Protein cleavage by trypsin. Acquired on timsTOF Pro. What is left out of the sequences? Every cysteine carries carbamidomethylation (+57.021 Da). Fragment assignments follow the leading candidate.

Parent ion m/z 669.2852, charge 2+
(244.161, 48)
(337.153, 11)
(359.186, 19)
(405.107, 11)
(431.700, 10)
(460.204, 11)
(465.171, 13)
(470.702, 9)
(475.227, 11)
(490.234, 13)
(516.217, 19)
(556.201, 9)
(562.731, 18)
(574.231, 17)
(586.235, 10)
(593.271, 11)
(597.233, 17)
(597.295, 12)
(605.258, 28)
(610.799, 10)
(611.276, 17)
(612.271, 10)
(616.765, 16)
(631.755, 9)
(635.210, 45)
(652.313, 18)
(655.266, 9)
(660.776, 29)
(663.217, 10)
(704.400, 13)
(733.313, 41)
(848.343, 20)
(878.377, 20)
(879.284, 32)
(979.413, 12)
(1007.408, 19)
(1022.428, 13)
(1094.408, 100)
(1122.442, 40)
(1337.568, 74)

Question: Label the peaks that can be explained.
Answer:
- b9+, 1094.408
- p+, 1337.568
- y2+, 244.161
- b6+, 733.313
- y9+, 1122.442
- p-NH3++, 660.776
- y5+, 605.258
- b7+, 848.343
- y7+, 878.377
- y8+, 1007.408
- y3+, 359.186
- y10-H2O++, 616.765
- y4+, 490.234
- int(DEC), 405.107
- b4+, 460.204

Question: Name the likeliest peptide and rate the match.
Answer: SKDECLDMDPK
Probability correct: 0.99

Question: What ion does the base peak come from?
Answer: Assignment for m/z 1094.408: b9+, i.e. the first 9 residues (SKDECLDMD), charge 1+.

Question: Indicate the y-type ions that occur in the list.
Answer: y2, y3, y4, y5, y7, y8 and y9.

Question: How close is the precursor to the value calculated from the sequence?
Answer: Error in ppm: -6.0 (calculated m/z 669.2892).

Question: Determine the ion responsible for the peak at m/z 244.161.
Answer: At m/z 244.161: y2+, corresponding to the last 2 residues (PK), charge 1+.